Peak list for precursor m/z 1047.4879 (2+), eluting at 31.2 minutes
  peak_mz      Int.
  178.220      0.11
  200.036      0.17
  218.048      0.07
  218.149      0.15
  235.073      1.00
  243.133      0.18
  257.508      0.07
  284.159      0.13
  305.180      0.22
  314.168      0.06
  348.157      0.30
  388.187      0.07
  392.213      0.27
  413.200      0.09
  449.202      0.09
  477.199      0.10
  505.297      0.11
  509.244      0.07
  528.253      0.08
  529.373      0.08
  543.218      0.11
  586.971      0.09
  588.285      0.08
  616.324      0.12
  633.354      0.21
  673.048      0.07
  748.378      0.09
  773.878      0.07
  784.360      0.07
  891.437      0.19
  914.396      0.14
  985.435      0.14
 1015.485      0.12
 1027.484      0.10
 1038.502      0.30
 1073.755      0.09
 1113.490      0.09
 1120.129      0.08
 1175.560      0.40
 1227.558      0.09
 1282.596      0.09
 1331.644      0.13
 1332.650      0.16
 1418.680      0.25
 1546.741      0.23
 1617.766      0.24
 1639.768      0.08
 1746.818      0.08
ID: SM(+15.99)IEAGASGVHFE(+14.02)DQLSSAK [high, 90%]
Error: -5.9 ppm; Bonds covered: 15 of 19; Protein match: Isocitrate lyase (Fjoh_1739, A5FJ46); Location: 168-187; Taxon: Flavobacterium johnsoniae; Neutral mass: 2092.961 Da
Identified fragments: y2+ (218.15); y3+ (305.18); y4+ (392.21); y5+ (505.30); y6+ (633.35); y7+ (748.38); y8+ (891.44); y9+ (1038.50); y10+ (1175.56); y10++ (588.29); y12+ (1331.64); y13+ (1418.68); y15+ (1546.74); y15++ (773.88); y16+ (1617.77); y17+ (1746.82); b2+ (235.07); b3+ (348.16); b4+ (477.20); y6-NH3+ (616.32); b3-CH4SO+ (284.16); b4-CH4SO+ (413.20); b13-CH4SO+ (1282.60); a4+ (449.20); p-CH4SO++ (1015.49); int IE (243.13); int IEA (314.17); int HFE(+14.02)D (543.22); y12+ isotope (1332.65)

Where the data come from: The sample derives from Flavobacterium johnsoniae UW101. Sample details: strain: UW101; material: soluble fraction; extract: SDS-PAGE gel bands, trypsin digest. For digestion, trypsin was used. The instrument was Orbitrap Fusion Lumos.